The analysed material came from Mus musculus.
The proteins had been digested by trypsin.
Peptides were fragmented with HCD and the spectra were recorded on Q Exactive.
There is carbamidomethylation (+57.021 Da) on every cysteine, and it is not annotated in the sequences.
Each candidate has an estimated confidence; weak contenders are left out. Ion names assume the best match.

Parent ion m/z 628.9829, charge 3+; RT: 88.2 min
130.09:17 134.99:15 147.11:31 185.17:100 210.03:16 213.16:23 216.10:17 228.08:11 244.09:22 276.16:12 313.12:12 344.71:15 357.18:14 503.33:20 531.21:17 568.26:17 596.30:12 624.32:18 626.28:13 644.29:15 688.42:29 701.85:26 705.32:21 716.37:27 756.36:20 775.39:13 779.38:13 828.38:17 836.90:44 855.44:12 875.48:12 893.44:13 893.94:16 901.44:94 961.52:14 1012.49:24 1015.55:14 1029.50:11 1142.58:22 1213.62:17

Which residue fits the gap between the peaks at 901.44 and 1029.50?
It works out to 128.06, which fits glutamine (Q) (residue mass 128.06).

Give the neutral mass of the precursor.
1883.927 Da, from (m/z − 1.00728) × 3.

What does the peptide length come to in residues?
16 residues in total.

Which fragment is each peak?
a2 at 185.17, y7 at 901.44, y14++ at 836.90, y1 at 147.11, b2 at 213.16, y9 at 1142.58, y5 at 705.32, y1-NH3 at 130.09, y14-NH3++ at 828.38, y4 at 568.26, y10 at 1213.62, internal SQ at 216.10, y15++ M+1 at 893.94, y15++ at 893.44, y13++ at 779.38, y8 at 1029.50

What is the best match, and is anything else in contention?
  VLN(deam)SQEALQPVHYEEK - 0.95
  VLNSQ(deam)EALQPVHYEEK - 0.05